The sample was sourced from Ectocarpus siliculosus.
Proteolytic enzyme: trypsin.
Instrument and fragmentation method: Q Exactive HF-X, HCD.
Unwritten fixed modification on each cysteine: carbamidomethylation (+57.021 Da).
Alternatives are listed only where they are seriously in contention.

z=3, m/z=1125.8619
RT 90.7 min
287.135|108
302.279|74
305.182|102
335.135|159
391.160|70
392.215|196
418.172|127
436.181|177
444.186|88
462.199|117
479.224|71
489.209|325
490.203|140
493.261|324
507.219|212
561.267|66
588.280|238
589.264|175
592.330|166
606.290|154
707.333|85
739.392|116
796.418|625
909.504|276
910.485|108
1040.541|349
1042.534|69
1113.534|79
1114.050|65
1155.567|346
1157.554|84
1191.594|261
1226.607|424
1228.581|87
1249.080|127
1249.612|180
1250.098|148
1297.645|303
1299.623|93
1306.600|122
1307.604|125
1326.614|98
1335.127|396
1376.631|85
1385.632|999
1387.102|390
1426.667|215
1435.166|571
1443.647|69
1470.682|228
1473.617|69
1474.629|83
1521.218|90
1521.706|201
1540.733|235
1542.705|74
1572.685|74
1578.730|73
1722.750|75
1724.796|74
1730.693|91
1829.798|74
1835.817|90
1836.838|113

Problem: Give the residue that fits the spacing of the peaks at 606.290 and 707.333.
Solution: Subtraction gives 101.043, which matches the residue mass of threonine (T) (101.048).

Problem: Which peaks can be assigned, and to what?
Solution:
| m/z | ion |
|---|---|
| 287.135 | internal NTA |
| 305.182 | y3 |
| 335.135 | b3 |
| 392.215 | y4 |
| 418.172 | b4-18 |
| 436.181 | b4 |
| 479.224 | a5 |
| 489.209 | b5-18 |
| 490.203 | b5-17 |
| 493.261 | y5 |
| 507.219 | b5 |
| 588.280 | b6-18 |
| 589.264 | b6-17 |
| 592.330 | y6 |
| 606.290 | b6 |
| 707.333 | b7 |
| 739.392 | y7 |
| 796.418 | y8 |
| 909.504 | y9 |
| 1040.541 | y10 |
| 1113.534 | y21^2 |
| 1155.567 | y11 |
| 1191.594 | y23^2 |
| 1226.607 | y12 |
| 1249.080 | y24^2 |
| 1297.645 | y13 |
| 1306.600 | y25^2 |
| 1326.614 | y26-17^2 |
| 1335.127 | y26^2 |
| 1376.631 | y27-18^2 |
| 1385.632 | y27^2 |
| 1426.667 | y14 |
| 1435.166 | y28^2 |
| 1470.682 | y29^2 |
| 1521.218 | y30^2 |
| 1540.733 | y15 |
| 1722.750 | b17 |
| 1835.817 | b18 |

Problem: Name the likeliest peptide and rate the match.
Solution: GYNTAVTGDDGVERDTAINEAADMLGFVTSGTK
Confidence in the match: confident